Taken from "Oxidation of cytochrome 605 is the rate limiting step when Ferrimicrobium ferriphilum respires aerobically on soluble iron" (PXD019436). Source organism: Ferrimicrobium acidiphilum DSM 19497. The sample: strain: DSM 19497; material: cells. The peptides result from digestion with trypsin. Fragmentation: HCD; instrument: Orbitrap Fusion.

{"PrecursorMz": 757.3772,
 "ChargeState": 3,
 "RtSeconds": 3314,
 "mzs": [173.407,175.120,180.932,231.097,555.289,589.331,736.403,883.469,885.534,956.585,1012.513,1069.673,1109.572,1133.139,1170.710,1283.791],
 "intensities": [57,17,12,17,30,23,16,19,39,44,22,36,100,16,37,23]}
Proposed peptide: STDGAWTVVLMPEFFALETR 90%
Mods: none; Elemental formula: C104H156N24O31S; Calculated mass: 2269.1089 Da; Mass error: +0.4 ppm; Share of listed intensity explained: 48%; Cleavages seen: 6 of 19; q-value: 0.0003; From protein: TIGR04255 family protein (FEAC_19990, A0A0D8FTL0); Location: 85-104; Protein's organism: Ferrimicrobium acidiphilum; Observed mass: 2269.110 Da; Residues whose order the peaks leave open: S1-M11, A16-T19
Fragment matches: {"175.12": "y1", "589.33": "y5", "736.40": "y6", "883.47": "y7", "1012.51": "y8", "1109.57": "y9", "555.29": "y9^2+", "231.10": "int. ET"}